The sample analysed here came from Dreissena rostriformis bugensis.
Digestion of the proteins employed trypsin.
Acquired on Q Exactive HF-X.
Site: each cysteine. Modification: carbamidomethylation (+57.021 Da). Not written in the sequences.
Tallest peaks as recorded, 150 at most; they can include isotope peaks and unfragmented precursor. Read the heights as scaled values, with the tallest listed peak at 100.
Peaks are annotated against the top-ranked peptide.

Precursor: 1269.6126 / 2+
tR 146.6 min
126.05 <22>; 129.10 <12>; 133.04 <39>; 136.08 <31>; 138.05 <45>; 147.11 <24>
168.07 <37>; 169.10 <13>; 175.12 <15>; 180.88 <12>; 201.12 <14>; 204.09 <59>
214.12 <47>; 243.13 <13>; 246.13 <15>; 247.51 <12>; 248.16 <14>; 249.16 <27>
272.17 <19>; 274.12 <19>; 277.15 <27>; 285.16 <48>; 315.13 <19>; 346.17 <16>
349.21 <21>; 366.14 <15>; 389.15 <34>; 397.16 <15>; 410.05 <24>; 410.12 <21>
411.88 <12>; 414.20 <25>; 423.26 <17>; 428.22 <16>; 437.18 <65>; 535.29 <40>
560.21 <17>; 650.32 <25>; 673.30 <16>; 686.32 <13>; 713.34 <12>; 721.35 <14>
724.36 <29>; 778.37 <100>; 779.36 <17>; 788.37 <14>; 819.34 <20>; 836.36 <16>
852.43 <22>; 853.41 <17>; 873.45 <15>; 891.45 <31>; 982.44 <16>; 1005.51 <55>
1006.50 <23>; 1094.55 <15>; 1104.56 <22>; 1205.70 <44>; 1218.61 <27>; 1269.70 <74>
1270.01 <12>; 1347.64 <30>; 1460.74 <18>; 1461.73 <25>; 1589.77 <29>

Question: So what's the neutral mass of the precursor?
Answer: 2537.211 Da, found by subtracting 1.00728 from the m/z and multiplying the difference by 2.

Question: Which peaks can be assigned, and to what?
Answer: y1 +K 147.11, y2 +T 248.16, y3 +T 349.21, y4 +W 535.29, y5 +D 650.32, y6 +A 721.35, y7 +G 778.37, y8 +I 891.45, y9 +N 1005.51, y10 +V 1104.56, y11 +N 1218.61, y12 +E 1347.64, y13 +L 1460.74, y14 +E 1589.77, b2 +YI 277.15, b3 +C 437.18, b7 836.36, y1-H2O 129.10, y8-H2O 873.45, b7-NH3 819.34, a2 249.16, NV internal 214.12, IE internal 243.13, IC-CO internal 246.13, IC internal 274.12, NGI internal 285.16, CLD internal 389.15, NGIE internal 414.20, imm C(cam) 133.04, imm Y 136.08, y7 M+1 779.36, y9 M+1 1006.50

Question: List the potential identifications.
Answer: YICLDNGIELENVNIGADWTTK
Confidence: confident, 99%
Lower-ranked matches: -

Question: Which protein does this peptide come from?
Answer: Pi glutathion S-transferase (pi-gst, A0A0M7B7N7), residues 3 to 24.

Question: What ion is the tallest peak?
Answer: That's y7 at m/z 778.37, in other words the last 7 residues (GADWTTK), charge 1+.

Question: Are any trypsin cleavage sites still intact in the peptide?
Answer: No site was missed.

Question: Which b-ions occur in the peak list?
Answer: b2, b3 and b7.